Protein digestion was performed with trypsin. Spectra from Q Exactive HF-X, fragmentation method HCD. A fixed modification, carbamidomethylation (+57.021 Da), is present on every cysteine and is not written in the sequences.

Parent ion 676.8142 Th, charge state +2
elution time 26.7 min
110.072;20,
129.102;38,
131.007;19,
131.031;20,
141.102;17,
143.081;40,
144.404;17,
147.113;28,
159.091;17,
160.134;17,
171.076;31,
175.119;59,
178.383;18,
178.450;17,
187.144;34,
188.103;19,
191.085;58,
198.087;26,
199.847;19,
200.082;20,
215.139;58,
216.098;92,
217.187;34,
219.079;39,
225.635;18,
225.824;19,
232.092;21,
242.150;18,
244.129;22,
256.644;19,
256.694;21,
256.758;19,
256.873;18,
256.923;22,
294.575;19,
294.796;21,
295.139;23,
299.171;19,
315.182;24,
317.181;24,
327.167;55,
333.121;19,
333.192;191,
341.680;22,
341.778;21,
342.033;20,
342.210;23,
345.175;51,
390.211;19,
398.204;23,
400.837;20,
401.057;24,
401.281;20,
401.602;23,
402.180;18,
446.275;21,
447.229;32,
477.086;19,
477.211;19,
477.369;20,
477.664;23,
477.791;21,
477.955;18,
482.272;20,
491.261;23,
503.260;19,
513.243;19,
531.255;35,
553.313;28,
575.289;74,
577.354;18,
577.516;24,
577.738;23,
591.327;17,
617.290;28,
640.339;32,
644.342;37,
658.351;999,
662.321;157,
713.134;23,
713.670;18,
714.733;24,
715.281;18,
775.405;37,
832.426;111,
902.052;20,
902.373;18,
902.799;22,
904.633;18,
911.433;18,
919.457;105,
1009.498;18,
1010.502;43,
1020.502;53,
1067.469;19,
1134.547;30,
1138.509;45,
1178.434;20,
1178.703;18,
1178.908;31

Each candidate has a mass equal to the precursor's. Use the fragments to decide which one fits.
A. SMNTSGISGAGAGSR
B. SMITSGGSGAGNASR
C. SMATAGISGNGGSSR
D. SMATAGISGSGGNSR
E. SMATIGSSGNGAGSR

Answer: A

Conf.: confident
Ion assignments:
175.119 → y1
191.085 → a2
219.079 → b2
333.121 → b3
390.211 → y4
447.229 → y5
575.289 → y7
662.321 → y8
775.405 → y9
832.426 → y10
919.457 → y11
1020.502 → y12
1134.547 → y13